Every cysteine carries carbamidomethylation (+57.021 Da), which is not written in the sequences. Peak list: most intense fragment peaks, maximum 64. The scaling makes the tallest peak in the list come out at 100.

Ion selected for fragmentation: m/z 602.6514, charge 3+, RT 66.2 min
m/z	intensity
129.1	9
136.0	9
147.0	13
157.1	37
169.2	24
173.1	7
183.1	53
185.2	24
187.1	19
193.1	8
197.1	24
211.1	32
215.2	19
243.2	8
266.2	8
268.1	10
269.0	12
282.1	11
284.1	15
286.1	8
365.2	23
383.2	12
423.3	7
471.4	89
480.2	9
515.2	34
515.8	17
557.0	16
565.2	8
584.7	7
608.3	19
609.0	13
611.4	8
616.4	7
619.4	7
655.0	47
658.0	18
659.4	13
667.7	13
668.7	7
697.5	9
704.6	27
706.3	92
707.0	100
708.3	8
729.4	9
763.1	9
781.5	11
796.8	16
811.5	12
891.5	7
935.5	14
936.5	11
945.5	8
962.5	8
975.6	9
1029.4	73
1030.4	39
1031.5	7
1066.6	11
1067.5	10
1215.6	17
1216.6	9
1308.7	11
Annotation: 708.3 is y5, 423.3 is y6^2+ +H, 1029.4 is y8 +PS, 515.2 is y8^2+, 565.2 is y9^2+ +V, 1215.6 is y10 +S, 608.3 is y10^2+, 658.0 is y11^2+ +V, 706.3 is y12^2+ +P, 471.4 is y12^3+, 763.1 is y13^2+ +L, 811.5 is y14^2+ +P, 185.2 is b2 +AL, 282.1 is b3 +P, 697.5 is y12-H2O^2+, 157.1 is a2 or y1-H2O, 1030.4 is y8 M+1, 1216.6 is y10 M+1
Peptide call: ALPLPVSVPSHCELMR
Confidence: 0.99
Next best: none
Intensity explained: 41%; Backbone bonds with an ion: 9 of 15; Precursor neutral mass: 1804.932 Da; Stretches of unproven order: A1-L2, P9-S10, C12-R16

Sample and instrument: Proteolysis: trypsin. Instrument: Orbitrap Fusion (fragmentation by HCD). The fragment scans are low resolution (about ±0.5 m/z).